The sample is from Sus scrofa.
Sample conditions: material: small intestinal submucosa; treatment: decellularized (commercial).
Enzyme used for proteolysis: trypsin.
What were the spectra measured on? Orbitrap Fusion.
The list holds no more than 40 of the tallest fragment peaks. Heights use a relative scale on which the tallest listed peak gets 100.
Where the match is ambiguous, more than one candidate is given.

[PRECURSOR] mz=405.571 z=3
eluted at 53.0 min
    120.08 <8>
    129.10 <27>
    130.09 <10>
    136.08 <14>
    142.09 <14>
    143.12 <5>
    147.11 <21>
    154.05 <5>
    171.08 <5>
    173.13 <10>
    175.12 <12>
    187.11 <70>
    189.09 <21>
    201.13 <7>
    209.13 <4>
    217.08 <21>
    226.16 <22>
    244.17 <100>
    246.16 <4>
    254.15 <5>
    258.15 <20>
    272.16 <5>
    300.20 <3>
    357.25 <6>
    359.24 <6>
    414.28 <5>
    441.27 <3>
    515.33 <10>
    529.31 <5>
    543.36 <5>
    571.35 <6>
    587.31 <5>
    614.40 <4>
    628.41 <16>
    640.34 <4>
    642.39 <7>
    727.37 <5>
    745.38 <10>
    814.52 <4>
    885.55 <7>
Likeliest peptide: ISEAK(+58.01)LTGIPK
Match probability: 0.75
Annotated peaks: y2+ = 244.17, y1-H2O+ = 129.10, y2-H2O+ = 226.16, y1+ = 147.11, y6+ = 628.41, a2+ = 173.13, y5+ = 515.33, y1-NH3+ = 130.09, y8+ = 885.55, b2+ = 201.13, y3+ = 357.25, b5+ = 587.31, LTG-H2O internal = 254.15, y4+ = 414.28, LTG internal = 272.16, y7+ = 814.52